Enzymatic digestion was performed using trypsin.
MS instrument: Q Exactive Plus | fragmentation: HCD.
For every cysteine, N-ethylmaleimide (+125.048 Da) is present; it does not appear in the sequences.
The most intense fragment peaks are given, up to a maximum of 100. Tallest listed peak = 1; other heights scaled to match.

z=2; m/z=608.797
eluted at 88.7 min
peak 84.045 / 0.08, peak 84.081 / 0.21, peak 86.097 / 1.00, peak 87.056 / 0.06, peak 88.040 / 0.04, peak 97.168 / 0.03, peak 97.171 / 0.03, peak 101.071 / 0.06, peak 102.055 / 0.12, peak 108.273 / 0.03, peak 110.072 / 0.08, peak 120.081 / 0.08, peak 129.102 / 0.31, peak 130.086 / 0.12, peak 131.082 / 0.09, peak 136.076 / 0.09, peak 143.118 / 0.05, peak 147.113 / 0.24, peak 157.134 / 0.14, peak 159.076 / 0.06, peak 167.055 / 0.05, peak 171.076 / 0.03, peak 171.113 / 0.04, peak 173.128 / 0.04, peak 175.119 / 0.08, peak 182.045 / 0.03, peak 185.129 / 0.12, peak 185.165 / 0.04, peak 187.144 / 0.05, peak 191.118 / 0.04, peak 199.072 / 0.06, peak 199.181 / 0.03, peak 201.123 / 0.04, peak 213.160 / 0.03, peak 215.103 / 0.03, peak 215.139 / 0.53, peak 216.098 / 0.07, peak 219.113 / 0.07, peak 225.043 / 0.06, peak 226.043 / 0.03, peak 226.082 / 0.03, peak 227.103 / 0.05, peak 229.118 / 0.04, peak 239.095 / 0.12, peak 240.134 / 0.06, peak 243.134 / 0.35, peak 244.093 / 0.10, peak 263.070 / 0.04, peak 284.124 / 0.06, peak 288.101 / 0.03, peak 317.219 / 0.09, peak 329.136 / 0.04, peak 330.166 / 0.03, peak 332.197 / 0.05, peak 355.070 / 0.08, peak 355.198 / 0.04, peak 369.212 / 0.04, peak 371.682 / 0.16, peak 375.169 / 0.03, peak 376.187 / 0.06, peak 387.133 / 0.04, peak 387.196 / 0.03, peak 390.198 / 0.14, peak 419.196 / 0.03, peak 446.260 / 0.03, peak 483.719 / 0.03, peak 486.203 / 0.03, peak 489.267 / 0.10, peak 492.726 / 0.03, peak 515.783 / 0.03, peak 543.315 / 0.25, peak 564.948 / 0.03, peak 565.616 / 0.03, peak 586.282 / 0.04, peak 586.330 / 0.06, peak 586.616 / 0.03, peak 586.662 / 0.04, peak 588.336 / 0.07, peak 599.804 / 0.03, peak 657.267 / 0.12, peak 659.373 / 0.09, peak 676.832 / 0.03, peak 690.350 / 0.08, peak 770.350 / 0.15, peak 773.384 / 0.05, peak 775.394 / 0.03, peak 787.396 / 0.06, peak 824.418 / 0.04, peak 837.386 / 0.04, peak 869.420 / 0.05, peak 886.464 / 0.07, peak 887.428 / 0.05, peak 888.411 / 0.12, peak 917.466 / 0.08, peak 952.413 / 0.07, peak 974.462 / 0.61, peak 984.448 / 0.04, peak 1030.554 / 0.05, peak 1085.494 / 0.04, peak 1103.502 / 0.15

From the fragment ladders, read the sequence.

The precursor's neutral mass is 1215.579 Da, given m/z 608.797 and charge 2+.

The y ladder begins at 19.018 (water plus a proton) and is read from the C-terminus:
y1 147.113: +128.095 = K
y(n) 390.198: +243.085 = a gap that fits D + Q, or E + N, or G + W (order open)
y(n) 489.267: +99.069 = V
y(n) 588.336: +99.069 = V
y(n) 659.373: +71.037 = A
y(n) 887.428: +228.055 = C(+125.05)
y(n) 974.462: +87.034 = S
y(n) 1103.502: +129.040 = E
Taking the last y ion from MH+ leaves 113.08 = L/I

Start at 1.007 (a proton) and follow the b series from the N-terminus:
b2 243.134: +242.127 = a gap that fits E + L/I, or K + N (order open)
b3 330.166: +87.032 = S

Sequence with mass gaps: LESCAVV[243.085 Da]K. L stands for leucine or isoleucine, which have the same mass.

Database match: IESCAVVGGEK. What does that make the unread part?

243.085 Da is GGE, whose residues add up to 243.086.
The whole peptide comes to 1215.581 Da, against 1215.579 measured.

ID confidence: confident, 99%
What each peak is: imm E-H2O 84.045, imm K-NH3 84.081, imm L/I 86.097, imm E 102.055, y(1)-H2O 129.102, y(1)-NH3 130.086, int(AV-CO) 143.118, y(1) 147.113, int(AV) 171.113, a(2) 215.139, int(GGE-H2O) 226.082, b(2) 243.134, int(GGE) 244.093, b(3) 330.166, int(SCA) 387.133, y(4) 390.198, int(SCAV) 486.203, y(5) 489.267, y(6) 588.336, y(7) 659.373, y(8)-H2O 869.420, y(8) 887.428, y(9) 974.462, y(10)-H2O 1085.494, y(10) 1103.502